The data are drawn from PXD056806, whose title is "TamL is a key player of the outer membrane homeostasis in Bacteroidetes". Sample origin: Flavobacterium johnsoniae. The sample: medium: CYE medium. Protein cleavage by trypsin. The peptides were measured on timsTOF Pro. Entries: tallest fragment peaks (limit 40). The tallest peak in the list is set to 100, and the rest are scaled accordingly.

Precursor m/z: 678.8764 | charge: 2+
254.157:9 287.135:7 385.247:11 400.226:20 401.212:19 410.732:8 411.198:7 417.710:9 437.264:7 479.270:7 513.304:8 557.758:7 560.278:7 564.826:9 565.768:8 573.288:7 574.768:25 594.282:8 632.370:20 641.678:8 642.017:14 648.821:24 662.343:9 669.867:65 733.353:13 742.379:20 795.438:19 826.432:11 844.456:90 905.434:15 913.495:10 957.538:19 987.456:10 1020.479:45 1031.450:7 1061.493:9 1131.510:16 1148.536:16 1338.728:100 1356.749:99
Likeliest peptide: QTGILPN(deam)SELRK (60%) / other (40%)
Interpreted peaks:
* 1356.749 = p
* 844.456 = y7
* 669.867 = p-H2O^2
* 400.226 = b4
* 632.370 = y5
* 957.538 = y8
* 826.432 = y7-H2O
* 385.247 = internal TGIL
* 513.304 = b5
* 479.270 = y8^2
* 287.135 = b3